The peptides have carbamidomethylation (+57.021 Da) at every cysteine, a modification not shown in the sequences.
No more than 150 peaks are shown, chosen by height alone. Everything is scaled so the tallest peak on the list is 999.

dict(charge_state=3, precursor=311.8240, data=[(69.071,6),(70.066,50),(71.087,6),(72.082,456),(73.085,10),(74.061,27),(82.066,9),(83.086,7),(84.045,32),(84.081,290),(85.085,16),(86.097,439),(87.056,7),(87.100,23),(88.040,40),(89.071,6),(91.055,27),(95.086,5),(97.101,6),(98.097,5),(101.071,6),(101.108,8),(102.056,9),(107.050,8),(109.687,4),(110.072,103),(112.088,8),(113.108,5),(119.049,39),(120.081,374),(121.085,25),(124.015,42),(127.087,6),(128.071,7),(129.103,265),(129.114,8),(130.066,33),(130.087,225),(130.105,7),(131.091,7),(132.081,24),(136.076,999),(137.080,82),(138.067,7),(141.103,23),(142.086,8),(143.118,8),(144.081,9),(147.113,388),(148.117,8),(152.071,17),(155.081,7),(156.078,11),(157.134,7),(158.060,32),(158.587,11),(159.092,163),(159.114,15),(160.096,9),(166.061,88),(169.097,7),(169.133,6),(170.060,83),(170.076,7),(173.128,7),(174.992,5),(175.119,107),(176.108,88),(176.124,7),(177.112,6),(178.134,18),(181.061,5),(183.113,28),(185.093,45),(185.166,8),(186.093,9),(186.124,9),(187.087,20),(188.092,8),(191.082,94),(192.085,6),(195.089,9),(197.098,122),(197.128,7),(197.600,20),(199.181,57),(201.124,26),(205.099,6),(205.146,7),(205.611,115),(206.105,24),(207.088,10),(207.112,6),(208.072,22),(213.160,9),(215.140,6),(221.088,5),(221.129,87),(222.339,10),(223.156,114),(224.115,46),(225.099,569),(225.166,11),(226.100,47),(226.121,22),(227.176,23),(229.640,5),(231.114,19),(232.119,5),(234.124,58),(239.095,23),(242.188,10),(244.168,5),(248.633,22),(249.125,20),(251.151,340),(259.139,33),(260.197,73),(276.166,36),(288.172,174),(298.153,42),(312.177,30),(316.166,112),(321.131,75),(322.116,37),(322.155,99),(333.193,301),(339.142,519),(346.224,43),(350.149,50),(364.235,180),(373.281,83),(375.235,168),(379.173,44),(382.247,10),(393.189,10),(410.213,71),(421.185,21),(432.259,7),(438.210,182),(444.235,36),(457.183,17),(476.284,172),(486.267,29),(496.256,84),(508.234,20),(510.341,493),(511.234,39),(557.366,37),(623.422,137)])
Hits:
- SHNVYWK (firm)
Modified residues: none
Formula: C44H60N12O11
Calculated monoisotopic mass: 932.4505 Da
Precursor mass error: -0.3 ppm
Matched intensity: 50%
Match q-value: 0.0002
Precursor neutral mass: 932.450 Da
Explained peaks: 72.082 is immonium V, 73.085 is immonium V isotope, 74.061 is y1^2+, 84.081 is immonium K-NH3, 85.085 is immonium K-NH3 isotope, 87.056 is immonium N, 101.108 is immonium K, 110.072 is immonium H, 129.103 is y1-H2O, 130.087 is y1-NH3, 131.091 is y1-NH3 isotope, 136.076 is immonium Y, 137.080 is immonium Y isotope, 147.113 is y1, 148.117 is y1 isotope, 158.587 is y2-NH3^2+, 159.092 is immonium W, 160.096 is immonium W isotope, 170.076 is b3^2+, 207.088 is b2-H2O, 225.099 is b2, 226.100 is b2 isotope, 248.633 is y3^2+, 316.166 is y2-NH3, 321.131 is b3-H2O, 322.116 is b3-NH3, 322.155 is int YW-CO, 333.193 is y2, 339.142 is b3, 350.149 is int YW, 410.213 is a4, 421.185 is b4-NH3, 438.210 is b4, 496.256 is y3

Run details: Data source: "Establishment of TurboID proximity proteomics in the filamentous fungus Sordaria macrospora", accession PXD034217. Organism of origin: Sordaria macrospora. The sample: material: mycelium; medium: Sordaria Westergaard's medium with 50 nM biotin and 40 mg/L arginine; time: 4 days growth; treatment: biotin boost 10 µM, 30 min; extract: biotin affinity purification (Strep-Tactin). Digested with trypsin. What were the spectra measured on? Q Exactive HF. Fragment peaks have been charge-reduced to 1+ wherever their charge could be determined.